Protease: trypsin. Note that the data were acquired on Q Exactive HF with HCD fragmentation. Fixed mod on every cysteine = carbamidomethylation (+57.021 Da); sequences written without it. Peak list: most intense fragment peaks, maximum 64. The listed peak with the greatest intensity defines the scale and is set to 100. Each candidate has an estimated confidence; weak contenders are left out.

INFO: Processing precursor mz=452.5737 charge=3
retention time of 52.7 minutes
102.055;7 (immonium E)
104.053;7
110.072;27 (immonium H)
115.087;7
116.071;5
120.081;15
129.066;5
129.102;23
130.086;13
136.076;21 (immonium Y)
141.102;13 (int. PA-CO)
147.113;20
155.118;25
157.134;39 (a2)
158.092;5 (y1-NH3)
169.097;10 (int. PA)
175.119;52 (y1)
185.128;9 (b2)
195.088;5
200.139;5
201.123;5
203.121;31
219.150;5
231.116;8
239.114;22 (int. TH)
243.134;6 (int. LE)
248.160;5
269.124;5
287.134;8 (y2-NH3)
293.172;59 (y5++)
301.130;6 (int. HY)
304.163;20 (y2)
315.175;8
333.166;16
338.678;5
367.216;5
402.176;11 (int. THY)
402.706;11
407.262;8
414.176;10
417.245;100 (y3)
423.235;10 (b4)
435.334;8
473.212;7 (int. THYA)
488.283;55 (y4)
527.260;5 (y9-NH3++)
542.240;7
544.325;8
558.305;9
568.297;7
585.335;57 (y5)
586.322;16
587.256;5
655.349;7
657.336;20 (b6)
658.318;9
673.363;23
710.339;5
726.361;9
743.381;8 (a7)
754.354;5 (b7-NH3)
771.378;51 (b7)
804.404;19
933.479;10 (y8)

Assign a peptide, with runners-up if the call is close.
1) ALTHYANPALER (0.99)

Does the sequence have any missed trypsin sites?
Missed cleavages: none.

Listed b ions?
b2, b4, b6 and b7.

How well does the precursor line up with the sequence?
The calculated value is m/z 452.5737, and the resulting error is -0.1 ppm.

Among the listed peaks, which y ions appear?
y1, y2, y3, y4, y5 and y8.